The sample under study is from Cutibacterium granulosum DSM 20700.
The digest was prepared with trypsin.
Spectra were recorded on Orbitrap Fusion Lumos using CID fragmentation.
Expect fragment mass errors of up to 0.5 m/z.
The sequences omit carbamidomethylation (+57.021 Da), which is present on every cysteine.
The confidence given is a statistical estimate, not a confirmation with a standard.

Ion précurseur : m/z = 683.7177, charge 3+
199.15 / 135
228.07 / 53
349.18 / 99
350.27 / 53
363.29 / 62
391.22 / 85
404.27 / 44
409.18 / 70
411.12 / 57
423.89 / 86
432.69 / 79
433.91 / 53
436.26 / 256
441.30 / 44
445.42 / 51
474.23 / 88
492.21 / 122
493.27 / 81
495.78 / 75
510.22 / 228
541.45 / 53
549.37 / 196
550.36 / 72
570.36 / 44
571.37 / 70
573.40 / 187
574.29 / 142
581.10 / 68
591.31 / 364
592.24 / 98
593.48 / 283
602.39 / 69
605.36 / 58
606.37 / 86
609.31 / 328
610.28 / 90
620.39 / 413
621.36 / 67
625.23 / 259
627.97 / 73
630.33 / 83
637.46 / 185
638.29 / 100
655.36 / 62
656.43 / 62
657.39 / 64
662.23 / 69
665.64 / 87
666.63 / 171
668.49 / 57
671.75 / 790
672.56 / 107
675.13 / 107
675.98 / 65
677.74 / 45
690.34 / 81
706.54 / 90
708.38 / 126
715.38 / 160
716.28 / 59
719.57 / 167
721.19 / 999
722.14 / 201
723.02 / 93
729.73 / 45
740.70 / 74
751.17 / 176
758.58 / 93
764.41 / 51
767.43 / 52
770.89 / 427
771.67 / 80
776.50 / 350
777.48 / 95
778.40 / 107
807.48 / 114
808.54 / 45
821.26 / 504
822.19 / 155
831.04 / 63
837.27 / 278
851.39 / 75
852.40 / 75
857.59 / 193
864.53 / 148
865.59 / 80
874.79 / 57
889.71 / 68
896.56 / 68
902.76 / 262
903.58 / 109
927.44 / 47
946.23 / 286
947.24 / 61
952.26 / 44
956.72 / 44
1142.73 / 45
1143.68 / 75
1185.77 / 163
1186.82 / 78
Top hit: SASYTVVRPAQLGVALSTTK
Estimated probability: 99%
Modified residues: none; Molecular formula: C90H153N25O29; Calculated monoisotopic mass: 2048.1266 Da; Mass error: +2.3 ppm; Share of listed intensity explained: 60%; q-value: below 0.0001; Organism: Cutibacterium granulosum
Fragment ions: 349.18 y3+, 391.22 b4-H2O+, 409.18 b4+, 436.26 y4+, 492.21 b5-H2O+, 510.22 b5+, 549.37 y5+, 550.36 y5+ M+1, 591.31 b6-H2O+, 592.24 b6-H2O+ M+1, 593.48 y12++, 609.31 b6+, 610.28 b6+ M+1, 620.39 y6+, 621.36 y6+ M+1, 637.46 b12++, 671.75 y13++, 690.34 b7-H2O+, 706.54 b14-H2O++, 708.38 b7+, 715.38 b14++, 719.57 y7+, 721.19 y14++, 751.17 b15++, 770.89 y15++, 776.50 y8+, 777.48 y8+ M+1, 807.48 b16++, 821.26 y16++, 864.53 b8+, 865.59 b8+ M+1, 889.71 y9+, 902.76 y17++, 946.23 y18++, 952.26 b19++, 1185.77 y12+, 1186.82 y12+ M+1